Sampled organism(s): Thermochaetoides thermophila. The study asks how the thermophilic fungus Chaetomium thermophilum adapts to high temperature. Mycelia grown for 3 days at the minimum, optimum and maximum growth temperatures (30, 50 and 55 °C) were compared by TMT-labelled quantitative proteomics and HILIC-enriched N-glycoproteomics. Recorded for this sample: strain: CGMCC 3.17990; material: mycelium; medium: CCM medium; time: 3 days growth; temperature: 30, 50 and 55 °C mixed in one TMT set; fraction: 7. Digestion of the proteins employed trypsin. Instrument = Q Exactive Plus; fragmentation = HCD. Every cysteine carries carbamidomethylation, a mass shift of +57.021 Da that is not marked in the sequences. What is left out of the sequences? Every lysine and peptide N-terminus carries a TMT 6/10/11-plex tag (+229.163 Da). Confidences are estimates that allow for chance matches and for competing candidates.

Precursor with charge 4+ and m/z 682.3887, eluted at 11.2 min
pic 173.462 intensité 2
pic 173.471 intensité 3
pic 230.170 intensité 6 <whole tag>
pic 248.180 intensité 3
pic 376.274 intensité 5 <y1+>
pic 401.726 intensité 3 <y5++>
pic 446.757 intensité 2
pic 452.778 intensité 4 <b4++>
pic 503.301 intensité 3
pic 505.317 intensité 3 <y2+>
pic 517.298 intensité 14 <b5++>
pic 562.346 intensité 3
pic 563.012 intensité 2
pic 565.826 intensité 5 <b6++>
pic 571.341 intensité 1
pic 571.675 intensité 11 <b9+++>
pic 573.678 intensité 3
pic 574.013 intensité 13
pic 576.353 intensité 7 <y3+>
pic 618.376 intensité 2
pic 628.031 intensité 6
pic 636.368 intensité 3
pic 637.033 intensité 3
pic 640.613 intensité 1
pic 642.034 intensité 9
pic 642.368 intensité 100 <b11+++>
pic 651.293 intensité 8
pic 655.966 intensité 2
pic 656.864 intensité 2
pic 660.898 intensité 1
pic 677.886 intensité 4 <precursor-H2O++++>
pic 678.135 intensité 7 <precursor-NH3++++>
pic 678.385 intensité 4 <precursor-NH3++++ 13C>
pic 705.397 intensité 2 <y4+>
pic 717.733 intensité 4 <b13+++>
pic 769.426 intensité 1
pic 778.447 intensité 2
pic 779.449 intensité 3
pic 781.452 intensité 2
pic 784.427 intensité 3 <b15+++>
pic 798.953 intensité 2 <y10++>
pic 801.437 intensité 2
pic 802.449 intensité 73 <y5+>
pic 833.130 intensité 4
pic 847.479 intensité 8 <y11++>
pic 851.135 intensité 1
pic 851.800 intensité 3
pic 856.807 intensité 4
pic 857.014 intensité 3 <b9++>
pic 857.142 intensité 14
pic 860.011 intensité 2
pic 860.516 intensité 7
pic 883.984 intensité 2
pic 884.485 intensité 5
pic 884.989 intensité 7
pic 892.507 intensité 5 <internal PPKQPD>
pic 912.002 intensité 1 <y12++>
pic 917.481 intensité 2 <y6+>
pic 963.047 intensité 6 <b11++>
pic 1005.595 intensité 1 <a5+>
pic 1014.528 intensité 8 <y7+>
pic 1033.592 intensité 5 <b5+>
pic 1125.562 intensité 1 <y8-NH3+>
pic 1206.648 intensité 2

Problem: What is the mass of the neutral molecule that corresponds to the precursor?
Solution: 2725.526 Da, calculated as (m/z − 1.00728) × 4.

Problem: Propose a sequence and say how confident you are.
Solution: TKSEEPPKQPDPEAEK
Probability: 99%